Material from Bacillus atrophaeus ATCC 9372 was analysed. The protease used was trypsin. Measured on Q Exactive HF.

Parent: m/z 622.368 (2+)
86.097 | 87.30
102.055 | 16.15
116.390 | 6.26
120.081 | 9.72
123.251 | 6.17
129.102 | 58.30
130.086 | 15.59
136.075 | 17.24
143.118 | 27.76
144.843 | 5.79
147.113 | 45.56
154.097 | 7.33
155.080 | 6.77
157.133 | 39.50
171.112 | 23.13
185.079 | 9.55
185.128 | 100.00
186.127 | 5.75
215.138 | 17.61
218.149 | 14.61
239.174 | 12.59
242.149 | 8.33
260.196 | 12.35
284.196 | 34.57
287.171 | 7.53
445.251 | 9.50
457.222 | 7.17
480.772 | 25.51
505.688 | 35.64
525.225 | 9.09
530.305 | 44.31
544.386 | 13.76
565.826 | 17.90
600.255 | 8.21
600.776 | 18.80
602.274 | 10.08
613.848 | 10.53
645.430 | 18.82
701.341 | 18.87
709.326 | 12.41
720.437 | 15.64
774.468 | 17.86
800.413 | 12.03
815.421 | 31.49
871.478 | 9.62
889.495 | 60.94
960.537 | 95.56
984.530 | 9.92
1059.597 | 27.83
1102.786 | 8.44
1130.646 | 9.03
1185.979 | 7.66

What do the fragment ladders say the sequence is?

The precursor, m/z 622.368 with charge state 2+, has neutral mass 1242.721 Da.

y series, read from the C-terminus, starting from water plus a proton (19.018):
y1 147.113: +128.095 = K
y2 260.196: +113.083 = L/I
y? 544.386: +284.190 = tentatively K + R, order unknown
y? 645.430: +101.044 = T
y? 774.468: +129.038 = E
y? 889.495: +115.027 = D
y? 960.537: +71.042 = A
y? 1059.597: +99.060 = V
y? 1130.646: +71.049 = A
Last y -> MH+ (whole peptide): 113.08 = L/I

b series, reading in from the N-terminus, initial value a proton (1.007):
b2 185.128: +184.121 = tentatively A + L/I, order unknown
b3 284.196: +99.068 = V
b? 984.530: +700.334 = residues not identified by this step
From the end of the b ladder to the whole peptide (MH+, less water): 241.19 = tentatively K + L/I, order unknown

The steps fix LAVADET<gap 284.190>LK, where a mass stands for residues that they leave open. Leu and Ile weigh the same, so both are written L.

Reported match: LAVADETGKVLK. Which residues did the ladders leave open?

284.190: GKV, 284.185 by calculation
Peptide mass: 1242.718 Da (calculated).

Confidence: 99%
Peak annotations:
- immonium L/I, 86.097
- immonium E, 102.055
- y1-H2O, 129.102
- y1-NH3, 130.086
- int. AV-CO, 143.118
- y1, 147.113
- a2, 157.133
- int. AV, 171.112
- b2, 185.128
- int. AVA, 242.149
- y2, 260.196
- b3, 284.196
- int. TGK, 287.171
- y8^2, 445.251
- y9^2, 480.772
- y10^2, 530.305
- y5, 544.386
- y11^2, 565.826
- precursor-NH3^2, 613.848
- y6, 645.430
- y7, 774.468
- y8-H2O, 871.478
- y8, 889.495
- y9, 960.537
- b10, 984.530
- y10, 1059.597
- y11, 1130.646